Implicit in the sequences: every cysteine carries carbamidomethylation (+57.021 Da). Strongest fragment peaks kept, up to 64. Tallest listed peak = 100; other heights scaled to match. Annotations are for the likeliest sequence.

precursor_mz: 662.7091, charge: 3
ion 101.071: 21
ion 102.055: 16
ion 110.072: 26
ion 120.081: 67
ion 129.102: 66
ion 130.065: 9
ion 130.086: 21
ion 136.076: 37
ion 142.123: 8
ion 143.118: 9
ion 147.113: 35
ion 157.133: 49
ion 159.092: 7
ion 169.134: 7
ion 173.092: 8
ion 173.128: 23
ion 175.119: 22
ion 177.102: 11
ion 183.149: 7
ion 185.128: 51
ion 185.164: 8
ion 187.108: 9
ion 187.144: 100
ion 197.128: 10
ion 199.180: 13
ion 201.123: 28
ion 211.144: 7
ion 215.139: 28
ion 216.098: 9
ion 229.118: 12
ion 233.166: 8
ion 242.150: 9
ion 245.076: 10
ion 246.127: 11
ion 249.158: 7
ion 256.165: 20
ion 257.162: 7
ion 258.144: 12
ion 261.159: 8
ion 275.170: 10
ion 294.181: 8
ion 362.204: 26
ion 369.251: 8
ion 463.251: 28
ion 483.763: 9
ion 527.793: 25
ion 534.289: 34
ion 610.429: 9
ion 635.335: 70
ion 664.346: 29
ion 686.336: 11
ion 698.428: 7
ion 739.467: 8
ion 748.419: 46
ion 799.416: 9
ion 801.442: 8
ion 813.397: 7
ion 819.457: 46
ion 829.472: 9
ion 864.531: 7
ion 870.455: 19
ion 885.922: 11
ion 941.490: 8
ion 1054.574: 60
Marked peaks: 147.113: y1+ | 275.170: y2+ | 362.204: y3+ | 463.251: y4+ | 534.289: y5+ | 635.335: y6+ | 748.419: y7+ | 819.457: y8+ | 185.128: b2+ | 256.165: b3+ | 369.251: b4+ | 610.429: b6+ | 739.467: b7+ | 1054.574: b10+ | 527.793: b10++ | 129.102: y1-H2O+ | 130.086: y1-NH3+ | 257.162: y2-H2O+ | 258.144: y2-NH3+ | 173.092: y3-NH3++ | 801.442: y8-H2O+ | 157.133: a2+ | 187.144: internal LT-CO | 197.128: internal LT-H2O | 201.123: internal DI-CO | 215.139: internal LT | 216.098: internal SQ | 229.118: internal DI | 245.076: internal ED | 101.071: imm(Q) | 102.055: imm(E)
Match: LAALKLEAEDIALTATSQK 0.99
Modifications: none
Molecular formula: C87H152N22O30
Calculated monoisotopic mass: 1985.1045 Da
Backbone bonds with an ion: 14 of 18
Protein's organism: Homo sapiens
Residues the ladder does not order: L1-A2, K5-L6, A8-D10

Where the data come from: Sample from Homo sapiens. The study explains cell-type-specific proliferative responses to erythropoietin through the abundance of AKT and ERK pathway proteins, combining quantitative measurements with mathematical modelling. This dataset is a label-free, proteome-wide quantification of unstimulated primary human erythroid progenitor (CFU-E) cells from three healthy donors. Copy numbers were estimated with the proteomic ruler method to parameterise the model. Sample details: strain: primary erythroid progenitor (CFU-E) cells; material: whole cell lysate; clinical group: healthy donor; treatment: unstimulated, growth factor deprived; method: label-free LC-MS/MS, Q Exactive. Protease used: trypsin. How were the ions fragmented? By HCD.